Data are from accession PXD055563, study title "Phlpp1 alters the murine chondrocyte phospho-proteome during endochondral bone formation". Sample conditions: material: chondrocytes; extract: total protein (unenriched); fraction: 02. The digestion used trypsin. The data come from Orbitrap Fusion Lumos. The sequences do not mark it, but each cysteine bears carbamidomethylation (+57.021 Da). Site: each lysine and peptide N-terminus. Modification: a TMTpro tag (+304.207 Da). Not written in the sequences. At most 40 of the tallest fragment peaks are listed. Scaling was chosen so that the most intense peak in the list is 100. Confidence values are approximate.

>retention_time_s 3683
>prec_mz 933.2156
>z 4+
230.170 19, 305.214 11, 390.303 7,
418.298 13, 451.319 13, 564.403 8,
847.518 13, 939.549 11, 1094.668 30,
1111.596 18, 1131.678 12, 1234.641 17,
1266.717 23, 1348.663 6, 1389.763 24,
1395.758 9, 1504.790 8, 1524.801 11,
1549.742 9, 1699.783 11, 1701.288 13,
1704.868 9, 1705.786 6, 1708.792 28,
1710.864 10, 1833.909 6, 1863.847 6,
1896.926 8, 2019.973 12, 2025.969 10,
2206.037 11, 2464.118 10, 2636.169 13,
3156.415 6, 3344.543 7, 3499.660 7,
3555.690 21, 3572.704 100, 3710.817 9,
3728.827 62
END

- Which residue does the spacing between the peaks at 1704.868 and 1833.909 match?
  Peak-to-peak difference 129.041; matches glutamate (E), residue mass 129.043.

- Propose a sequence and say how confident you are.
  IKEDGDEEGEGEEAEDEEQRGPELK
Estimated confidence: very high, 99%

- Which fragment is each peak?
  305.214: cleaved tag, 390.303: a_1, 418.298: b_1, 451.319: y_1, 564.403: y_2, 847.518: y_5, 1094.668: b_4, 1131.678: y_7, 1266.717: b_6, 1389.763: y_9, 1395.758: b_7, 1504.790: y_10, 1524.801: b_8, 1704.868: y_12, 1710.864: b_10, 1833.909: y_13, 1896.926: b_12, 2019.973: y_15, 2025.969: b_13, 2206.037: y_17, 2464.118: y_19, 2636.169: y_21

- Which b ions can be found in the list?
  b1, b4, b6, b7, b8, b10, b12 and b13.

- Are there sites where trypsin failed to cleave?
  2 in total, after K2 and R20.